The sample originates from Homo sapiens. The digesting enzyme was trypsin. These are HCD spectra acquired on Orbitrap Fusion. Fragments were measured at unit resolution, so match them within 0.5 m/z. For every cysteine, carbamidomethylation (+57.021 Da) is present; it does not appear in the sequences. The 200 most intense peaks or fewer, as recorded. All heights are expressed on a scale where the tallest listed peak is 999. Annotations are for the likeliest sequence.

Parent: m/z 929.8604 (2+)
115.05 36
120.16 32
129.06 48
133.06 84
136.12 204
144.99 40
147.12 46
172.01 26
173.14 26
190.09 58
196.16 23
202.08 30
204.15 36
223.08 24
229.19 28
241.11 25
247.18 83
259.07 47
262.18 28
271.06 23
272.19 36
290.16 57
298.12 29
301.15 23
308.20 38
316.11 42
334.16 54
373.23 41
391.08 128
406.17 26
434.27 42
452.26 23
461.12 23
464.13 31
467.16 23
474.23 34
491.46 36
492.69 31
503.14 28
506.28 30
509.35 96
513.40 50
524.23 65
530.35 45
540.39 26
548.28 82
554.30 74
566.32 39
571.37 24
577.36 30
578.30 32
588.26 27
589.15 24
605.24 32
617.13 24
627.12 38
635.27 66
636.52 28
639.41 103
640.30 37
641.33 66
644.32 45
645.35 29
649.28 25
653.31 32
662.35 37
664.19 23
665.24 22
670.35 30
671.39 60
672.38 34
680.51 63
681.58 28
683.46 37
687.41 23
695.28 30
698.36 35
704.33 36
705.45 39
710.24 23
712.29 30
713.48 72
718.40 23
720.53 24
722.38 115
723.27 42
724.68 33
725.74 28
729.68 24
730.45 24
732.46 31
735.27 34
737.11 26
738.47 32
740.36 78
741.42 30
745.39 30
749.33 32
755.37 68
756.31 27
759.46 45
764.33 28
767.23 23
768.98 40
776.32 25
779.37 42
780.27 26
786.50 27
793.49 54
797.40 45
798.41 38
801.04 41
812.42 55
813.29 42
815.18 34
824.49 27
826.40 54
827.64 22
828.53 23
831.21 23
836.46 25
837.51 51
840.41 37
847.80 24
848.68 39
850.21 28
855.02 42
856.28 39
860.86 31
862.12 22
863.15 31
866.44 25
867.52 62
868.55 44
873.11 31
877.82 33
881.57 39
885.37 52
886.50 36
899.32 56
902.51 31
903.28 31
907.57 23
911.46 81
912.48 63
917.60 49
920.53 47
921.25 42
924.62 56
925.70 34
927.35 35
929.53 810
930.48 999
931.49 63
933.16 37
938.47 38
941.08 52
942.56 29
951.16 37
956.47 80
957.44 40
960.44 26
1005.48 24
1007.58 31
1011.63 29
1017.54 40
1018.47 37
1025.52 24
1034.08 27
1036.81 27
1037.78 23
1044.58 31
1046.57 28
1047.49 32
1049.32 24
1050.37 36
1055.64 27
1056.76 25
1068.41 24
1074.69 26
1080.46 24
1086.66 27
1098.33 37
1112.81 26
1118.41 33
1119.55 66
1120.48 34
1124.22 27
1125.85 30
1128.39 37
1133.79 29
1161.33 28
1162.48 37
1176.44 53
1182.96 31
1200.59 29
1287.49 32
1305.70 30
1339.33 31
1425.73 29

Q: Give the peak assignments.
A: 133.06: y2; 190.09: y3; 247.18: y4; 334.16: y5; 391.08: y6; 554.30: y7; 641.33: y8; 698.36: y9; 755.37: y10; 812.42: y11; 899.32: y12; 956.47: y13; 1119.55: y14; 308.20: b3; 452.26: b5; 509.35: b6; 566.32: b7; 653.31: b8; 740.36: b9; 960.44: b11; 1047.49: b12; 229.19: y4-H2O; 373.23: y6-H2O; 290.16: b3-H2O; 434.27: b5-H2O; 548.28: b7-H2O; 635.27: b8-H2O; 722.38: b9-H2O; 885.37: b10-H2O; 136.12: imm Y; 723.27: b9-H2O isotope; 741.42: b9 isotope; 756.31: y10 isotope; 886.50: b10-H2O isotope; 957.44: y13 isotope; 1120.48: y14 isotope

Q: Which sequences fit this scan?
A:
1. GSYGSGGSSYGSGGGSYGSGGGG 99%